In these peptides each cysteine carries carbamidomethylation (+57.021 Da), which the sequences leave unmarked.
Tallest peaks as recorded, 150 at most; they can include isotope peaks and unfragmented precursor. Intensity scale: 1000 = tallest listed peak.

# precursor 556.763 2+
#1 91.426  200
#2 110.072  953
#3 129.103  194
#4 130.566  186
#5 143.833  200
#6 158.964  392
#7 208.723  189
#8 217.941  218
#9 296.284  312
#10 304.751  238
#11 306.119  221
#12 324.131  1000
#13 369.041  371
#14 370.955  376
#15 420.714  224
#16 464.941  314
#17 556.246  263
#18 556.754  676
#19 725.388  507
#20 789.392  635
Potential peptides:
1. EGHPGQVM[Oxidation]NK | weak
Observed mass: 1111.511 Da
Ions assigned: 324.131 b3 | 110.072 Imm-H | 789.392 y7 | 306.119 b3-H2O | 129.103 y1-H2O

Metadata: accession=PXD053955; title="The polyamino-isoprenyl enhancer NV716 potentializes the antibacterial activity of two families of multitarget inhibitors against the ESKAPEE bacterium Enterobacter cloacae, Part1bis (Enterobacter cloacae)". The sample under study is from Enterobacter cloacae. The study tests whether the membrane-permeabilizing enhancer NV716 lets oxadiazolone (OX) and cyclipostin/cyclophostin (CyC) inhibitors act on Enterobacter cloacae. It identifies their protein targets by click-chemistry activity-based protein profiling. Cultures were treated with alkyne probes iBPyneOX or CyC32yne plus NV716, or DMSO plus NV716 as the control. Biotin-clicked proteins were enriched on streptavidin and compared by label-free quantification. The sample: strain: ATCC 23355; material: cell lysate; extract: streptavidin enrichment of click-labelled proteins. Digestion protease: trypsin. Acquisition instrument: Q Exactive Plus. Multiply charged fragments may be listed at their singly charged m/z, since the data were charge-deconvoluted.